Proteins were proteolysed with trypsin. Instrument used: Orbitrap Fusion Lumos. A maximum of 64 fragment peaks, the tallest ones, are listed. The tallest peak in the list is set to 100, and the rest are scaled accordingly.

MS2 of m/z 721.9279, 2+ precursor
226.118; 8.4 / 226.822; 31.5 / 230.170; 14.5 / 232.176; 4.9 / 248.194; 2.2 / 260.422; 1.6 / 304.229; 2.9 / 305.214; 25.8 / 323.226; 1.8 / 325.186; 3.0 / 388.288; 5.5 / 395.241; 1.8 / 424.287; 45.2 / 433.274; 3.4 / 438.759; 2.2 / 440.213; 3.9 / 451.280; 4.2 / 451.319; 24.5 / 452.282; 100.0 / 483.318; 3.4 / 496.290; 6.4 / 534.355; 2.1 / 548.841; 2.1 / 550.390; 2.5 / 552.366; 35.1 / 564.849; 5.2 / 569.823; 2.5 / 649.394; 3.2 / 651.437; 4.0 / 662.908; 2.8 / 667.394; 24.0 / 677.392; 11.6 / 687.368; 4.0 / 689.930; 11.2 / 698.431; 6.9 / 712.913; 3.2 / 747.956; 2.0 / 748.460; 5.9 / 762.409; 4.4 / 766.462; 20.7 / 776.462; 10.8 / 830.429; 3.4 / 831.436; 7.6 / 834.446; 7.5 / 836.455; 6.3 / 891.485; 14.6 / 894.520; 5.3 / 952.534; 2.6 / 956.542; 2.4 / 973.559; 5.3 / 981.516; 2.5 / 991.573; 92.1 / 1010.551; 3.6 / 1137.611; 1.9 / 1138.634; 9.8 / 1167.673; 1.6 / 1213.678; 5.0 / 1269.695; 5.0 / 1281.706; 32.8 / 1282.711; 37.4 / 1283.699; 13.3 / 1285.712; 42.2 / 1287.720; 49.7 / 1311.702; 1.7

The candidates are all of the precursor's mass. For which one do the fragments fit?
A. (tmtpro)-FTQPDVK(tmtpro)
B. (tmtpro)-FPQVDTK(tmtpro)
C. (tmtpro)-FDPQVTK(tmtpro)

Candidate B: (tmtpro)-FPQVDTK(tmtpro). b and y ions matched: 5 for A, 11 for B and 7 for C.

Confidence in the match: 99%
What each peak is:
- 226.12: PQ internal
- 305.21: intact tag
- 325.19: PQV internal
- 424.29: a1
- 438.76: y5-18^2
- 440.21: PQVD internal
- 451.32: y1
- 452.28: b1
- 496.29: y6^2
- 534.36: y2-18
- 552.37: y2
- 649.39: a3
- 667.39: y3
- 677.39: b3
- 766.46: y4
- 776.46: b4
- 891.49: b5
- 894.52: y5
- 973.56: y6-18
- 991.57: y6